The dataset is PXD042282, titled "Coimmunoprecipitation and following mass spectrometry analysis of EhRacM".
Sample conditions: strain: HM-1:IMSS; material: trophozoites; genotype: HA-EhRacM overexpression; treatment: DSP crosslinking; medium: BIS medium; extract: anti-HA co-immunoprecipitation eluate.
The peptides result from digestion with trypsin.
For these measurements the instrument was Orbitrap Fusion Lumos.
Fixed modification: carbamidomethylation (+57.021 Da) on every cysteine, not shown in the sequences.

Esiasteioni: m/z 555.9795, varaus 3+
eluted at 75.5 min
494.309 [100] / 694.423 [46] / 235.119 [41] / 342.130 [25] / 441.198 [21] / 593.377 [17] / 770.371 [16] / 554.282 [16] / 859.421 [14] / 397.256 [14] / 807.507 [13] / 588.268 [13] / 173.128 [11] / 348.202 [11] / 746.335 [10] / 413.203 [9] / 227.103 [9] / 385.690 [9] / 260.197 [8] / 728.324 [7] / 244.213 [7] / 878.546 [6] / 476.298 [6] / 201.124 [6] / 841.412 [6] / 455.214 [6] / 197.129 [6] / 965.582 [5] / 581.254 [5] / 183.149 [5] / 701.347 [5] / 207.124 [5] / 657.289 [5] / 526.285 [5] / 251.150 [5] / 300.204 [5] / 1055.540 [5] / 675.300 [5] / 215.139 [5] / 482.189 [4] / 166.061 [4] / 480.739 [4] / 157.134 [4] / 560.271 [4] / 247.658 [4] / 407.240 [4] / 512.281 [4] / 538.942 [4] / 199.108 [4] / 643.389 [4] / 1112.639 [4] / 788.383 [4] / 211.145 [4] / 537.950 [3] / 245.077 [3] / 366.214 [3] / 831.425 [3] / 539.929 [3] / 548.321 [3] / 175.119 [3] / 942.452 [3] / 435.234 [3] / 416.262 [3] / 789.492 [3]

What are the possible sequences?
IPEDVFSALTVPHLK (prob. 0.98)

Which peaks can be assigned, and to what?
173.128 = internal TV-CO | 183.149 = a2 | 197.129 = internal VP | 199.108 = internal PE-CO | 201.124 = internal TV | 207.124 = internal PH-CO | 211.145 = b2 | 215.139 = internal LT | 227.103 = internal PE | 235.119 = internal PH | 245.077 = internal ED | 247.658 = y4 2+ | 251.150 = internal HL | 260.197 = y2 | 342.130 = internal PED | 348.202 = internal PHL | 397.256 = y3 | 435.234 = internal TVPH | 441.198 = internal PEDV | 455.214 = b4 | 476.298 = y4-H2O | 494.309 = y4 | 526.285 = a5 | 554.282 = b5 | 588.268 = internal PEDVF | 593.377 = y5 | 675.300 = internal PEDVFS | 694.423 = y6 | 701.347 = b6 | 770.371 = b7-H2O | 788.383 = b7 | 789.492 = y7-H2O | 807.507 = y7 | 831.425 = a8 | 841.412 = b8-H2O | 859.421 = b8 | 878.546 = y8 | 965.582 = y9 | 1055.540 = b10-H2O | 1112.639 = y10